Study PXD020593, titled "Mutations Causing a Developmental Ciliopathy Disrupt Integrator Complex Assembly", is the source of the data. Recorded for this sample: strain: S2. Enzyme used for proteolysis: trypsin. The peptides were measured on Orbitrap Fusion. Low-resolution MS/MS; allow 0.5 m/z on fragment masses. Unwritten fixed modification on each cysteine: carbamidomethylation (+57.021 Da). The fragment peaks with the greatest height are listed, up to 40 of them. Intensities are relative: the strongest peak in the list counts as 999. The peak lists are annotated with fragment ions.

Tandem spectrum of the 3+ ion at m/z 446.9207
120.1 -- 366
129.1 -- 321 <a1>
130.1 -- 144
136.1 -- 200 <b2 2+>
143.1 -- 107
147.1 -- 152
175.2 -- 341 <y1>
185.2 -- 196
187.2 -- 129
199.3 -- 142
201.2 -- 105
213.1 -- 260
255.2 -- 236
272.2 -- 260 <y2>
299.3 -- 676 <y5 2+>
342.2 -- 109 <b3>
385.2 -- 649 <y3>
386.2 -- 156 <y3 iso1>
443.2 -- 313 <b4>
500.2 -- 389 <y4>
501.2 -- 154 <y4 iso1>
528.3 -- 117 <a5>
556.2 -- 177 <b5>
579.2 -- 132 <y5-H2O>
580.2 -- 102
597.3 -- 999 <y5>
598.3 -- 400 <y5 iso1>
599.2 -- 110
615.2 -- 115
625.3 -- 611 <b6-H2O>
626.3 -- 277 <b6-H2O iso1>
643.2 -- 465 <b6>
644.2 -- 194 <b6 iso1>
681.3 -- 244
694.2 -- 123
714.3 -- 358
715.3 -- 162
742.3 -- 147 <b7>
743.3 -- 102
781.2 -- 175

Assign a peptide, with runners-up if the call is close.
RNATISVPDIPR (99%)

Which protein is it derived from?
Uncharacterized protein, isoform B (Ankrd11, Q8IQI3, Drosophila melanogaster), residues 483 to 494 (shared; other genes: 1).

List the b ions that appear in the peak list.
b2, b3, b4, b5, b6 and b7.